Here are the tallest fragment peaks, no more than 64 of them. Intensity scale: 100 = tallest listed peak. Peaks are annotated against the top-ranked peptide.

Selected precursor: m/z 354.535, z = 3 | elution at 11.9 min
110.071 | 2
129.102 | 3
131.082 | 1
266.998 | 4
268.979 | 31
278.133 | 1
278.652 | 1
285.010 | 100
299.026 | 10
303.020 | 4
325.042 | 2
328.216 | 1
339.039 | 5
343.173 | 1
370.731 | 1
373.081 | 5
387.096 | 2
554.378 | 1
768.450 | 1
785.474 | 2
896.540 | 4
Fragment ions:
343.173  b_3
278.652  b_5²⁺
768.450  b_7
896.540  b_8
Peptide: RADGRIVKM[Oxidation]
P(correct): 90%
Other contenders: none found
Formula: C43H80N16O13S
Explained intensity: 4%
Cleavages seen: 4 of 8
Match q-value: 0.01
Protein: 26S proteasome non-ATPase regulatory subunit 12 (PSMD12, O00232)
Location: 8-16

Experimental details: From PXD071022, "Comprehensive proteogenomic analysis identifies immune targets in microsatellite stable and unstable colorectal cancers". Sample source (organism): Homo sapiens. Sample conditions: material: primary tumor tissue (colon); clinical group: colorectal adenocarcinoma; extract: HLA class I peptides (W6/32 immunoprecipitation). The workflow contained no protease digestion step. The instrument was Orbitrap Ascend.